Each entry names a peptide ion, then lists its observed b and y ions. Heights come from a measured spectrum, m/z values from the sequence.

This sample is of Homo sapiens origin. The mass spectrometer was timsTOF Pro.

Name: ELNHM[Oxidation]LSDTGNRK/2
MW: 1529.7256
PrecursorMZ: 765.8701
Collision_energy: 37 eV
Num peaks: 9
575.326 928 y5
641.271 999 b5
690.353 928 y6
754.355 178 b6
777.385 749 y7
890.469 482 y8
956.414 410 b8
1037.504 410 y9
1174.563 696 y10

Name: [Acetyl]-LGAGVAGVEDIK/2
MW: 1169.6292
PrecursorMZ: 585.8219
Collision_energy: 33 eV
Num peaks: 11
260.197 961 y2
375.224 999 y3
511.287 593 b6
568.309 548 b7
603.335 451 y5
667.377 413 b8
731.393 263 y7
796.420 360 b9
887.483 315 y9
911.447 563 b10
1024.531 83 b11

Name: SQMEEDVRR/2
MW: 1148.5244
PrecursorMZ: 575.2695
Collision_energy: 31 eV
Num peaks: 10
216.098 999 b2
347.138 322 b3
430.288 335 y3
476.181 302 b4
545.315 329 y4
674.358 490 y5
720.250 194 b6
803.401 355 y6
934.441 141 y7
975.420 288 b8

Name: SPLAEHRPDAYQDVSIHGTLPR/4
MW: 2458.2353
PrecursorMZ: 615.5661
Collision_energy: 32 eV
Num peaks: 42
272.166 104 y5 2+
272.172 128 y2
298.176 76 b3
340.696 558 y6 2+
369.213 175 b4
385.256 99 y3
396.212 27 b7 2+
397.238 133 y7 2+
440.754 163 y8 2+
486.303 101 y4
490.288 111 y9 2+
498.256 30 b5
502.251 148 b9 2+
537.770 252 b10 2+
543.325 710 y5
547.801 210 y10 2+
611.831 148 y11 2+
619.302 101 b11 2+
635.315 59 b6
680.384 999 y6
683.331 143 b12 2+
693.362 121 y12 2+
728.881 131 y13 2+
740.844 118 b13 2+
786.394 27 y14 2+
790.379 99 b14 2+
791.416 111 b7
793.468 116 y7
833.895 187 b15 2+
834.921 106 y15 2+
880.500 74 y8
890.437 155 b16 2+
912.971 101 y16 2+
979.568 67 y9
981.501 133 y17 2+
1003.496 57 b9
1046.022 89 y18 2+
1074.533 30 b10
1081.541 30 y19 2+
1094.595 133 y10
1222.654 141 y11
1365.655 25 b12

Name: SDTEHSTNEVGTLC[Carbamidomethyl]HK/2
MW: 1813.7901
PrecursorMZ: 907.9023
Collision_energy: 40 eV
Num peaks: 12
284.172 535 y2
304.114 999 b3
433.157 464 b4
570.215 297 b5
657.247 274 b6
814.424 749 y7
1001.381 488 b9
1057.510 309 y9
1100.449 131 b10
1158.557 511 y10
1245.589 119 y11
1531.633 119 b14

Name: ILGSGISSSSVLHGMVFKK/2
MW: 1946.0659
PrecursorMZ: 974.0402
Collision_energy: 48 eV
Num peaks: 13
284.197 694 b3
422.276 278 y3
428.250 999 b5
521.345 361 y4
541.334 291 b6
709.407 708 y6
802.430 305 b9
846.465 166 y7
988.531 153 b11
1145.650 333 y10
1232.682 430 y11
1319.714 694 y12
1406.746 708 y13

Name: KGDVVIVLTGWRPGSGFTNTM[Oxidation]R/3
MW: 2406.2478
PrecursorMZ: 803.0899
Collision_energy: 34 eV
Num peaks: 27
301.151 603 b3
400.219 837 b4
499.287 801 b5
542.248 360 y10 2+
612.372 999 b6
620.299 567 y11 2+
662.890 558 b12 2+
711.440 432 b7
713.338 324 y12 2+
739.928 486 b14 2+
741.849 441 y13 2+
783.444 288 b15 2+
792.373 387 y14 2+
824.524 216 b8
848.915 594 y15 2+
885.489 621 b17 2+
898.449 450 y16 2+
925.572 90 b9
954.991 738 y17 2+
982.593 270 b10
1004.525 729 y18 2+
1043.558 621 b20 2+
1054.059 414 y19 2+
1083.489 306 y10
1111.573 252 y20 2+
1117.075 189 b21 2+
1140.084 639 y21 2+